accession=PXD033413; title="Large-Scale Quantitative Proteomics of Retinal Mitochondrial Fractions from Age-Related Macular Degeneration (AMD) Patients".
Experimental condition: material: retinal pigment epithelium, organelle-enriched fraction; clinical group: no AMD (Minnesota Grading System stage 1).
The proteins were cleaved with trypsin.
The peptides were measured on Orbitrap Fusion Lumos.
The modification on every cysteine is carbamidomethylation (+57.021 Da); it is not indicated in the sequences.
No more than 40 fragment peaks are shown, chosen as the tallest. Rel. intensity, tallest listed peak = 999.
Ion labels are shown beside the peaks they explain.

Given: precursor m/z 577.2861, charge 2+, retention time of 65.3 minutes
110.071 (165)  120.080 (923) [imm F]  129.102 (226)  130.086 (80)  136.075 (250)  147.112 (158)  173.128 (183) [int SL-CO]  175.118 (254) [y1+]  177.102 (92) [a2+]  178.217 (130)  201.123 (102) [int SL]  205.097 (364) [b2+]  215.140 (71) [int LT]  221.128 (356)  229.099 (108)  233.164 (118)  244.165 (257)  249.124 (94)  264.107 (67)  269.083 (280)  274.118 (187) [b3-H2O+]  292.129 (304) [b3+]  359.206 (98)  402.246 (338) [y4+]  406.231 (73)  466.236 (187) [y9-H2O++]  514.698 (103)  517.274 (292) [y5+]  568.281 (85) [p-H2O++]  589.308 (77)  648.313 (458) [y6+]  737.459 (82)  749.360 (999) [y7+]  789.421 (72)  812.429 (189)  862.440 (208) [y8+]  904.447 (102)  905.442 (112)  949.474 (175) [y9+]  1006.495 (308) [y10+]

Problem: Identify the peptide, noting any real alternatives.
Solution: FGSLTMDGGLR (prob. 99%)

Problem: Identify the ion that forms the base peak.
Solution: The ion y7+ gives the peak at m/z 749.360; it corresponds to the last 7 residues (TMDGGLR), charge 1+.

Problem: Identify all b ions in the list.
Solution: b2 and b3.

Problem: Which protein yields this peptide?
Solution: Serine/threonine-protein kinase TBK1 (TBK1, Q9UHD2), residues 714 to 724.

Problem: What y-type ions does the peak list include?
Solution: y1, y4, y5, y6, y7, y8, y9 and y10.